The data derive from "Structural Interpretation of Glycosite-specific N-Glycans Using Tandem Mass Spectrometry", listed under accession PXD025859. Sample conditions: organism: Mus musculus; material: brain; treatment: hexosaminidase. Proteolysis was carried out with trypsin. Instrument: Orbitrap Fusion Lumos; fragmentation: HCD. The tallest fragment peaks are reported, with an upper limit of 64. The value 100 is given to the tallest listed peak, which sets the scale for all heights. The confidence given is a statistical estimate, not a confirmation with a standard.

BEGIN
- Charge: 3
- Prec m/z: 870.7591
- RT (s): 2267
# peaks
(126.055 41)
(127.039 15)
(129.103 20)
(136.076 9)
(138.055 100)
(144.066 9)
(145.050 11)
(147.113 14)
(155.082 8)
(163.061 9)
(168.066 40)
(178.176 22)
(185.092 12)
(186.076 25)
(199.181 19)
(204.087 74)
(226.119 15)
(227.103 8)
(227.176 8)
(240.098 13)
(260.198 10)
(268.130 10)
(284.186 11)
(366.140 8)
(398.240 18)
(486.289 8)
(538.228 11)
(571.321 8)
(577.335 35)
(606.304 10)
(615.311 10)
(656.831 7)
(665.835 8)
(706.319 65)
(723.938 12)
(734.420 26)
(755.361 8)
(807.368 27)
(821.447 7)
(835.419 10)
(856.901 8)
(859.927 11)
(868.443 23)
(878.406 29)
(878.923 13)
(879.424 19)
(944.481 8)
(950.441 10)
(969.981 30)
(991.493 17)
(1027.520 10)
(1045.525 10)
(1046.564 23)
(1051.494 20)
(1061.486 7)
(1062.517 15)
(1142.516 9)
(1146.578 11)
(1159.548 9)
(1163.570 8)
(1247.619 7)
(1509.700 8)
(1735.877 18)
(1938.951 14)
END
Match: no confident match
Measured neutral mass: 2609.255 Da